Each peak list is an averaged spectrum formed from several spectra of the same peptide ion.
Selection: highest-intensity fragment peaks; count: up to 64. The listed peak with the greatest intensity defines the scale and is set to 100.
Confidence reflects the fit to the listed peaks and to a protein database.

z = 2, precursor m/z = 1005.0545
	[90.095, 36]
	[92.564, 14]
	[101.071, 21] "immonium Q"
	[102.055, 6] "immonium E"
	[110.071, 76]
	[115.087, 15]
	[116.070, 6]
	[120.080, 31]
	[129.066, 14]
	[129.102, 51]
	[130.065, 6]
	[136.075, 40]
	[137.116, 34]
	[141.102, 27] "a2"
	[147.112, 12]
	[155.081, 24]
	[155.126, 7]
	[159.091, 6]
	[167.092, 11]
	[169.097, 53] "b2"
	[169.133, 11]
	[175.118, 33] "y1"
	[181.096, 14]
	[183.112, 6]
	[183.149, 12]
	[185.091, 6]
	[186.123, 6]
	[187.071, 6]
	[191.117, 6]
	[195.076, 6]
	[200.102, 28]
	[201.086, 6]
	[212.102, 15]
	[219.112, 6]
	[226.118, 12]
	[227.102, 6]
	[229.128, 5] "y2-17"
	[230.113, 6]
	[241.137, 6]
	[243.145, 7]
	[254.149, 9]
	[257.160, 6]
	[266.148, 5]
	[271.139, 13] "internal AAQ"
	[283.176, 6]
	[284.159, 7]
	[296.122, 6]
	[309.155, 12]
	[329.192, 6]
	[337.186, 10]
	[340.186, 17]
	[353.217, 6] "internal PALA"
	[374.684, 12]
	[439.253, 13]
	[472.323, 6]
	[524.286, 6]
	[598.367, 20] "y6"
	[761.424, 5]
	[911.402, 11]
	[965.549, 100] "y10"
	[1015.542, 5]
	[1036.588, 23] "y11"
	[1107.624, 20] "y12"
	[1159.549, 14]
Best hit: APAK(+8)ESAPAAAAPAAQPALAAR (confidence 90%)
Mods: a heavy SILAC label on K4; Intensity explained: 32%; Order not fixed by the main ion series: A1-P2, A3-A10, P13-Q16, P17-A21

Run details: This sample is of Escherichia coli origin. The technique used to fragment the peptides was HCD.